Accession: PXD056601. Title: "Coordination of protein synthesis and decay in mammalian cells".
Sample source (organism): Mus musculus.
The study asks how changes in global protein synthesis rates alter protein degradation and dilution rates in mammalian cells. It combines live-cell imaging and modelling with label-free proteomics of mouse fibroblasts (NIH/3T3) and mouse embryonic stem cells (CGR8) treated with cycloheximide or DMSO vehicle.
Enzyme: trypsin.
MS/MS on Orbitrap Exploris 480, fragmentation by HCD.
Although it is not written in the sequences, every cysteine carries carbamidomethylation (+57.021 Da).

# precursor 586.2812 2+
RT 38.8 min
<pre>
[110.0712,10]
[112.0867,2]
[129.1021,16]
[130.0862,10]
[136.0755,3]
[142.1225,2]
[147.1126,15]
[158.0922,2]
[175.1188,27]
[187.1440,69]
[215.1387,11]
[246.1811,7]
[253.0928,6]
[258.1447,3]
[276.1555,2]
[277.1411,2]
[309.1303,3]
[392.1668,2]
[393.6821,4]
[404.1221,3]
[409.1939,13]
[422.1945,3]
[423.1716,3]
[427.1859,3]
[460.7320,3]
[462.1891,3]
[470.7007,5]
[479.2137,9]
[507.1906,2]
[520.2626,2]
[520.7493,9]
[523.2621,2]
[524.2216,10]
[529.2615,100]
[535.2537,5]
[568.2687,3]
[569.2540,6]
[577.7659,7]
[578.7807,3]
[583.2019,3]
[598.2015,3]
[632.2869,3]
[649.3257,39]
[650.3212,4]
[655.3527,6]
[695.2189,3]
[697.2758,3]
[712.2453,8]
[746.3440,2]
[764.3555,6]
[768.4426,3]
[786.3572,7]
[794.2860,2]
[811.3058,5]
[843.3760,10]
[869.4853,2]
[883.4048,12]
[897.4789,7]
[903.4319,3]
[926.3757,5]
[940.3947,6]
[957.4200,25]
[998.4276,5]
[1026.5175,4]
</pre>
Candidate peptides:
1) TINGHNCEVK (99%)
Modifications: only the fixed ones
Formula: C47H78N16O17S
Intensity explained: 42%
Cleavages seen: 7 of 9
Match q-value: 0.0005
Order not shown by the fragments: T1-I2, C7-E8
Fragment matches:
<pre>
[110.0712,10] "imm(H)"
[112.0867,2] "none"
[129.1021,16] "y1-H2O"
[130.0862,10] "y1-NH3"
[136.0755,3] "none"
[142.1225,2] "none"
[147.1126,15] "y1"
[158.0922,2] "none"
[175.1188,27] "none"
[187.1440,69] "a2"
[215.1387,11] "b2"
[246.1811,7] "y2"
[253.0928,6] "none"
[258.1447,3] "none"
[276.1555,2] "none"
[277.1411,2] "none"
[309.1303,3] "internal-NGH"
[392.1668,2] "none"
[393.6821,4] "y6(2+)"
[404.1221,3] "internal-NCE"
[409.1939,13] "none"
[422.1945,3] "y7(2+)"
[423.1716,3] "internal-NGHN"
[427.1859,3] "none"
[460.7320,3] "none"
[462.1891,3] "none"
[470.7007,5] "y8-NH3(2+)"
[479.2137,9] "y8(2+)"
[507.1906,2] "none"
[520.2626,2] "none"
[520.7493,9] "none"
[523.2621,2] "b5"
[524.2216,10] "none"
[529.2615,100] "none"
[535.2537,5] "y4"
[568.2687,3] "none"
[569.2540,6] "none"
[577.7659,7] "prec-NH3(2+)"
[578.7807,3] "none"
[583.2019,3] "none"
[598.2015,3] "none"
[632.2869,3] "none"
[649.3257,39] "none"
[650.3212,4] "none"
[655.3527,6] "none"
[695.2189,3] "none"
[697.2758,3] "none"
[712.2453,8] "none"
[746.3440,2] "none"
[764.3555,6] "none"
[768.4426,3] "none"
[786.3572,7] "y6"
[794.2860,2] "none"
[811.3058,5] "none"
[843.3760,10] "y7"
[869.4853,2] "none"
[883.4048,12] "none"
[897.4789,7] "none"
[903.4319,3] "none"
[926.3757,5] "b8"
[940.3947,6] "y8-NH3"
[957.4200,25] "y8"
[998.4276,5] "none"
[1026.5175,4] "none"
</pre>